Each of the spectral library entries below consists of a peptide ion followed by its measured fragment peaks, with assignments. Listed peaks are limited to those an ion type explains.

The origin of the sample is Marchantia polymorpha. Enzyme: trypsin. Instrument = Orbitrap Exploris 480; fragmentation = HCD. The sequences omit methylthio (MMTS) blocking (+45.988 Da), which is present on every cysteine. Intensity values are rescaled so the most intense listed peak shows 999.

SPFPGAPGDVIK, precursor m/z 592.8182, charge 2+
```
120.081[999] Imm-F,
129.102[87] y1-H2O,
130.086[63] y1-NH3,
147.113[146] y1,
155.081[97] int. PG,
157.097[498] a2,
185.092[665] b2,
217.133[162] int. PF-CO,
226.118[124] int. PGA,
245.128[66] int. PF,
270.108[73] int. PGD,
314.150[90] b3-H2O,
332.160[165] b3,
369.176[158] int. PGDV,
427.242[350] y9(2+),
482.260[82] int. PGDVI,
495.219[129] int. PGAPGD,
628.365[498] y6,
699.402[93] y7,
756.424[292] y8,
853.476[874] y9,
1000.543[122] y10
```
Confidence in the match: very strong

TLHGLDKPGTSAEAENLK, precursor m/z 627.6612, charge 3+
```
129.102[773] y1-H2O,
130.086[196] y1-NH3,
147.113[356] y1,
187.144[739] a2,
195.087[198] int. HG,
215.139[81] b2,
244.129[224] int. DK,
260.197[145] y2,
308.171[96] int. LHG,
334.187[94] b3-H2O,
352.197[387] b3,
374.240[122] y3,
409.219[95] b4,
423.198[214] int. HGLD,
556.284[999] y16(3+),
558.779[143] y11(2+),
574.321[173] y5,
622.828[88] y12(2+),
637.330[115] b6,
654.330[79] b13(2+),
689.849[91] b14(2+),
703.361[135] y6,
754.371[93] b15(2+),
756.389[78] y7-H2O,
765.391[345] y15(2+),
774.399[169] y7,
833.922[247] y16(2+),
861.430[230] y8,
962.479[104] y9,
1019.499[201] y10,
1116.551[621] y11
```
Confidence in the match: very strong

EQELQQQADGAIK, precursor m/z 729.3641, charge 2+
```
129.066[379] int. GA,
129.102[77] y1-H2O,
130.086[111] y1-NH3,
147.112[233] y1,
240.097[999] b2-H2O,
241.081[174] b2-NH3,
242.150[119] int. LQ,
257.123[89] int. QQ,
258.108[302] b2,
260.196[140] y2,
369.139[718] b3-H2O,
387.150[211] b3,
388.255[349] y4,
482.224[135] b4-H2O,
503.281[199] y5,
574.318[312] y6,
685.349[216] y7-NH3,
702.377[230] y7,
812.427[91] y8-H2O,
813.409[300] y8-NH3,
830.434[383] y8,
940.484[71] y9-H2O,
941.467[387] y9-NH3,
958.494[397] y9,
1071.576[245] y10,
1200.619[278] y11
```
Confidence in the match: very strong

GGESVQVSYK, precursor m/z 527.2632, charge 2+
```
129.102[645] y1-H2O,
130.086[222] y1-NH3,
136.075[293] Imm-Y,
147.113[528] y1,
159.076[140] int. GE-CO,
159.113[198] int. SV-CO,
187.071[231] int. GE,
187.107[116] int. SV,
199.071[176] int. ES-H2O,
217.082[201] int. ES,
228.134[274] int. VQ,
244.092[327] b3,
274.103[225] int. GES,
297.155[138] int. SVQ-H2O,
310.175[354] y2,
313.114[195] b4-H2O,
315.166[427] int. SVQ,
331.124[130] b4,
397.207[999] y3,
496.275[552] y4,
606.323[251] y5-H2O,
607.307[493] y5-NH3,
624.334[704] y5,
723.403[489] y6,
810.435[974] y7,
939.476[119] y8
```
Confidence in the match: very strong

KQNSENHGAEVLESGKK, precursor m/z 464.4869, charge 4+
```
129.102[982] y1-H2O,
130.086[90] y1-NH3,
147.112[132] y1,
186.124[209] int. GK,
240.134[47] b2-NH3,
265.650[95] y5-H2O(2+),
273.155[111] int. SGK,
275.207[85] y2,
332.229[84] y3,
419.260[376] y4,
419.693[95] b7(2+),
448.204[170] b8(2+),
475.209[111] b9-NH3(2+),
483.722[282] b9(2+),
530.294[205] y5-H2O,
539.732[245] b10-NH3(2+),
548.243[999] b10(2+),
548.302[387] y5,
588.772[48] b11-H2O(2+),
589.266[97] b11-NH3(2+),
597.780[150] b11(2+),
598.280[170] b11(2+)+i,
661.390[82] y6
```
Confidence in the match: very strong